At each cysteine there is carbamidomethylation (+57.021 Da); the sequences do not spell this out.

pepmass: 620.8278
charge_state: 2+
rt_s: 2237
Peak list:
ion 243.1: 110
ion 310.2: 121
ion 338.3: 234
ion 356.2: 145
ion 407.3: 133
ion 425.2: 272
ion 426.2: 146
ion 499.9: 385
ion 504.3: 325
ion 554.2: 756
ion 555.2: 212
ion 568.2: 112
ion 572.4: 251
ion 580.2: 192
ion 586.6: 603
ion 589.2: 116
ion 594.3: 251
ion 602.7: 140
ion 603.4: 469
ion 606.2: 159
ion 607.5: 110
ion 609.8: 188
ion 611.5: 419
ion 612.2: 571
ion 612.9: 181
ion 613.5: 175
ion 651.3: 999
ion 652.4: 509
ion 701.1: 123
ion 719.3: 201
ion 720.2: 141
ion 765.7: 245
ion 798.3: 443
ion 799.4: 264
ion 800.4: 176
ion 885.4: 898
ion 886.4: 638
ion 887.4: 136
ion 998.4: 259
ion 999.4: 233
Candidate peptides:
#1 EIISFFEDLK (confidence 0.99)
Modified residues: none; Formula: C59H89N11O18; Precursor error: +1.9 ppm; Intensity explained: 54%; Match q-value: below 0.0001; From protein: Transcription-repair-coupling factor (mfd, A0ABT5UUY4); Organism: Eubacterium limosum; Order taken from the database: E1-I2, E7-K10
Peak annotations: 504.3 -> y4, 651.3 -> y5, 798.3 -> y6, 885.4 -> y7, 998.4 -> y8, 499.9 -> y8++, 243.1 -> b2, 356.2 -> b3, 338.3 -> b3-H2O, 425.2 -> b4-H2O, 572.4 -> b5-H2O, 719.3 -> b6-H2O, 612.2 -> parent-H2O++, 652.4 -> y5 M+1, 799.4 -> y6 M+1, 886.4 -> y7 M+1

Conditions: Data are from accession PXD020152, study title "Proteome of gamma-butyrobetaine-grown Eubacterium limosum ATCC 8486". Sampled organism(s): Eubacterium limosum. Conditions of this sample: strain: ATCC 8486; genome: CP019962.1; material: cells; treatment: gamma-butyrobetaine as growth substrate; dose: 50 mM; medium: defined anaerobic low salt medium. The protease here was trypsin. The peptides were measured on Orbitrap Fusion. Fragment tolerance: 0.5 m/z.